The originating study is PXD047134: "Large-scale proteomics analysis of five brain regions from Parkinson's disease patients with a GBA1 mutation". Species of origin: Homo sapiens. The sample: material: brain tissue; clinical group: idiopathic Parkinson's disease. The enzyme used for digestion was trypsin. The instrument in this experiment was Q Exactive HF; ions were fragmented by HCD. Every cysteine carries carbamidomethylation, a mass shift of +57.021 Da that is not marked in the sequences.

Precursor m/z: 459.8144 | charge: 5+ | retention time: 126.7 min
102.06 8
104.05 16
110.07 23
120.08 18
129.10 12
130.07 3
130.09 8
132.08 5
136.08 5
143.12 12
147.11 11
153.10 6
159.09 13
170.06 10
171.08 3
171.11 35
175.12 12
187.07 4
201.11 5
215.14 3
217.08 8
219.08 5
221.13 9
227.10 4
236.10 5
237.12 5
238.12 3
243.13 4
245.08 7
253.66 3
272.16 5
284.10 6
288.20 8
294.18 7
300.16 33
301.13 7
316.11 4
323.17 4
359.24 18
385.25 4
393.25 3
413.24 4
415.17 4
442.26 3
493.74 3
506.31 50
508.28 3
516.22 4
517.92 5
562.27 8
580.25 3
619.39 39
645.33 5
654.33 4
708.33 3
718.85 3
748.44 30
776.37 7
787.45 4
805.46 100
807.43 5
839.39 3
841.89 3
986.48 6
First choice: WNNTPMDEALHFGHHDVFK
Estimated probability: 0.99
Mods: none | Molecular formula: C104H143N29O29S | Mass error: +1.3 ppm | Share of listed intensity explained: 29% | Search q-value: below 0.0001 | Protein: Glutaminase kidney isoform, mitochondrial (GLS, O94925) | Position in protein: 619-637 | Protein's organism: Homo sapiens | Measured neutral mass: 2294.036 Da | Order taken from the database: W1-N2, A9-L10, F12-H14
Peak identities: y1 = 147.11, y2 = 294.18, y3 = 393.25, y4 = 508.28, y5 = 645.33, y5^2 = 323.17, y8 = 986.48, y8^2 = 493.74, y9^2 = 562.27, y11^2 = 654.33, y12^2 = 718.85, y13^2 = 776.37, y13^3 = 517.92, y14^2 = 841.89, b2 = 301.13, b3 = 415.17, b4 = 516.22, y1-H2O = 129.10, y1-NH3 = 130.09, b2-NH3 = 284.10, internal-DEA = 316.11, Imm-E = 102.06, Imm-M = 104.05, Imm-H = 110.07, Imm-F = 120.08, Imm-W = 159.09
Probably co-isolated: IGELFALR, 2+, precursor 459.77. Ions: b2 = 171.11, y1 = 175.12, y2 = 288.20, b3 = 300.16, y3 = 359.24, y4 = 506.31, y5 = 619.39, y6 = 748.44, y7 = 805.46